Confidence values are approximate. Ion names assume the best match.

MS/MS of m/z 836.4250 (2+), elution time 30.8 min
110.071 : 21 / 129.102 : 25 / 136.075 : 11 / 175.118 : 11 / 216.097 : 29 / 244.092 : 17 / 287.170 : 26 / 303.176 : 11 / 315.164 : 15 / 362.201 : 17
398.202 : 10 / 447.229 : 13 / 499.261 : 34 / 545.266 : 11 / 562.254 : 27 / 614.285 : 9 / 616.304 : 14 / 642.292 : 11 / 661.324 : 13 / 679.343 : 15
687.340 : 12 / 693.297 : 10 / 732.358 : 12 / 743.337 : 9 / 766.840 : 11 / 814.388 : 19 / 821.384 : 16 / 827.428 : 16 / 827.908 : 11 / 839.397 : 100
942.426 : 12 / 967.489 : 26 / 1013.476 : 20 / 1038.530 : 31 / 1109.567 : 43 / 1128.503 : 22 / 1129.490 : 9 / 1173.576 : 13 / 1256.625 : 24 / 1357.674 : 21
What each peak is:
839.397 y7
1109.567 y10
499.261 y4
1038.530 y9
216.097 b3
287.170 a4
967.489 y8
129.102 y1-H2O
1256.625 y11
1357.674 y12
110.071 immonium H
362.201 y3
244.092 QD internal
827.428 parent-H2O 2+
821.384 y7-H2O
679.343 y12 2+
315.164 b4
616.304 b7-H2O
1173.576 b12
687.340 b8-H2O
545.266 b6-H2O
827.908 parent-NH3 2+
398.202 b5-H2O
614.285 y5
Shortlist:
1. TGGVTFAAKPQDHSQK, 0.99
Mods: none; Elemental formula: C72H114N22O24; Calculated monoisotopic mass: 1670.8376 Da; Matched intensity: 72%; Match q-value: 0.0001; Taxon: Vibrio cholerae

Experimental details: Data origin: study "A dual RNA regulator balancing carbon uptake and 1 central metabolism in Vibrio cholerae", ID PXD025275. The sample was obtained from Vibrio cholerae O1 biovar El Tor str. N16961. Sample details: material: cell lysate immunoprecipitate; genotype: wild type with SPA-tagged vcdP over-expression plasmid; treatment: anti-FLAG pull-down; medium: LB; time: mid-log phase. Digestion was done with trypsin. Spectra from Q Exactive Plus, fragmentation method HCD.